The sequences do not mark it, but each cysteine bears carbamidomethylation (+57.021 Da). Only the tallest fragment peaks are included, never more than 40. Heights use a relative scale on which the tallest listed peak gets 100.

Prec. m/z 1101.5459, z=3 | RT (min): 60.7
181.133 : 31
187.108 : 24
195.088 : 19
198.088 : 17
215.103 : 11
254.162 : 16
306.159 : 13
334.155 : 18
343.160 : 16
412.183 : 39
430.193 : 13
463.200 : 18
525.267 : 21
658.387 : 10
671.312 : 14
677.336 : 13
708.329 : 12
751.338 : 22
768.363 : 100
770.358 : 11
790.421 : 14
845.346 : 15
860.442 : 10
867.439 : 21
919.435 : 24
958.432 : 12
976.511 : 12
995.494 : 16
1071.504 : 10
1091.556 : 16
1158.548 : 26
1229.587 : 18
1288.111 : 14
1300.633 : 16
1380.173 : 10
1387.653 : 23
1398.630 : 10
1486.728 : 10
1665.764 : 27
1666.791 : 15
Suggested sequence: DVQSIALPENRDFQTTVSAAYQVPPMHMR as its M+1 isotope, probability 0.99
PTMs: none
Explained intensity: 57%
Cleavages seen: 15 of 28
Protein: STOP axonemal protein (LMXM_24_1980, E9AX44)
Protein positions: 205-233
Protein's organism: Leishmania mexicana
Fragment assignments: 306.159: y2, 671.312: y5, 768.363: y6, 867.439: y7, 995.494: y8, 1158.548: y9, 1229.587: y10, 1300.633: y11, 1387.653: y12, 1486.728: y13, 1288.111: y22^2+, 1380.173: y24^2+, 215.103: b2, 343.160: b3, 430.193: b4, 751.338: y6-NH3, 412.183: b4-H2O, 525.267: b5-H2O, 187.108: a2

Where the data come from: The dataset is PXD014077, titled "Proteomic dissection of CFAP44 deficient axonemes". Source organism: Leishmania mexicana MHOM/GT/2001/U1103. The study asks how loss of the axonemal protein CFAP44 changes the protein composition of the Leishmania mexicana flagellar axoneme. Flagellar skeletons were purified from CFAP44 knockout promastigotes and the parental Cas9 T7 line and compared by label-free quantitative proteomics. The proteins underwent trypsin digestion. The instrument was Q Exactive, and the fragmentation method was HCD.